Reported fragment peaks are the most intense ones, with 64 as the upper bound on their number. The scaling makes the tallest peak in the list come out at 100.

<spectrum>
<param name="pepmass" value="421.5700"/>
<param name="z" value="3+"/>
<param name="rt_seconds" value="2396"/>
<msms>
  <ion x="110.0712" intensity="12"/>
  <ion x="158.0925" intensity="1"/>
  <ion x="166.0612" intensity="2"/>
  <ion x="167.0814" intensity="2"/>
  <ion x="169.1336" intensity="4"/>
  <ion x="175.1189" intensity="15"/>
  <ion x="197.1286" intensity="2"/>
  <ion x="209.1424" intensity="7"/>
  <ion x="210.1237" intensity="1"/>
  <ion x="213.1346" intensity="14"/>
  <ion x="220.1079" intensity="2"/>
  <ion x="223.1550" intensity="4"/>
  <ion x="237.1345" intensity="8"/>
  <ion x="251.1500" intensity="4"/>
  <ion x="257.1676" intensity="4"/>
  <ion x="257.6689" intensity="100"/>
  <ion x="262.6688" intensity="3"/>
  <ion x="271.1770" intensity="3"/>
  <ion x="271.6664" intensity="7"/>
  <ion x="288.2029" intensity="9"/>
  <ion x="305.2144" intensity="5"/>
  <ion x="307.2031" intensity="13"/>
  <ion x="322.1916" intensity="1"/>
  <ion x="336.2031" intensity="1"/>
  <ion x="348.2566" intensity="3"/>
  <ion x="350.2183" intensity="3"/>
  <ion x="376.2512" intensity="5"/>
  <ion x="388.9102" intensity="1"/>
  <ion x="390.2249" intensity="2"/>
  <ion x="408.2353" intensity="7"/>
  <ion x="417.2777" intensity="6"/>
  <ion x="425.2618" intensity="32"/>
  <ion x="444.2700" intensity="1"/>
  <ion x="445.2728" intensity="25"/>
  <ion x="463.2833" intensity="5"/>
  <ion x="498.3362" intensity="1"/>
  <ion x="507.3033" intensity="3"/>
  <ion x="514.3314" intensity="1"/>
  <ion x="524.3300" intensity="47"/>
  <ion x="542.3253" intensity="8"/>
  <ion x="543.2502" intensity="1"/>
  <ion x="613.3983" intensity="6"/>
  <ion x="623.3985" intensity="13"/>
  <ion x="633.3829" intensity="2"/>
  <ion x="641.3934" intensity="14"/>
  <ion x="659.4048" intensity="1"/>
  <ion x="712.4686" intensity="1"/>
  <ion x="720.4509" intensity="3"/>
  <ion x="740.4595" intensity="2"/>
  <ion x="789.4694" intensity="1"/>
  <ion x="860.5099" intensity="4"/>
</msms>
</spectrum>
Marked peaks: 524.33 is y4; 425.26 is y3; 445.27 is b2-H3PO4; 175.12 is y1; 213.13 is y3++; 641.39 is b4-H3PO4; 623.40 is y5; 110.07 is H immonium; 288.20 is y2; 237.13 is internal VH; 542.33 is b3-H3PO4; 408.24 is y3-NH3; 376.25 is b1; 305.21 is tag ion; 169.13 is internal PV-CO; 223.16 is internal HI-CO; 251.15 is internal HI; 262.67 is y4++; 507.30 is y4-NH3; 348.26 is a1; 271.18 is y2-NH3; 720.45 is y6; 350.22 is internal VHI; 740.46 is b5-H3PO4; 197.13 is internal PV; 336.20 is internal VVH; 789.47 is y7-H3PO4; 158.09 is y1-NH3; 543.25 is b2; 388.91 is precursor-H3PO4+++
Candidates:
1. [TMTpro]-AS[Phospho]PVVHIR | high
Monoisotopic mass: 1261.6869 Da; Intensity explained: 60%; Protein's organism: Homo sapiens; Precursor neutral mass: 1261.688 Da

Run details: The sample material stems from Homo sapiens. Conditions of this sample: strain: HEC-50B; material: cells; time: 12 days culture; extract: phosphopeptides (Fe-NTA enrichment); mixed conditions: wild type and MAPK14 knockout, 2D monolayer and 3D spheroid; fraction: 2. Digestion of the proteins employed trypsin. Spectra were acquired by HCD fragmentation; the instrument was Orbitrap Exploris 480.